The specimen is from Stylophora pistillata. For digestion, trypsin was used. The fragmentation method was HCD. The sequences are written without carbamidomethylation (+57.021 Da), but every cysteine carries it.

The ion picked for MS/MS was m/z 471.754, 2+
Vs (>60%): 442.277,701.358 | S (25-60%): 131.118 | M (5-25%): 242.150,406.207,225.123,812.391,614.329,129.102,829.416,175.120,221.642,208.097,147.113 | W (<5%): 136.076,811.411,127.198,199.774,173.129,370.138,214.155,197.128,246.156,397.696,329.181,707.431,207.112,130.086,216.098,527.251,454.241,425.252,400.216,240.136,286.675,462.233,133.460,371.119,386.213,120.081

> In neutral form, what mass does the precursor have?
Taking the proton mass 1.00728 off the m/z and then multiplying by 2 gives 941.493 Da.

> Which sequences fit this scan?
#1 IQSGDPVAR (high)

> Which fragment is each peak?
y1 175.120 | internal-PV 197.128 | a2 214.155 | internal-QS 216.098 | y4++ 221.642 | b2-NH3 225.123 | b2 242.150 | y2 246.156 | b3 329.181 | y8-H2O++ 406.207 | y4-NH3 425.252 | y4 442.277 | y6 614.329 | y7 701.358 | y8-H2O 811.411 | y8-NH3 812.391 | y8 829.416

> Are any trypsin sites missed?
None were missed.

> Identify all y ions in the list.
y1, y2, y4, y6, y7 and y8.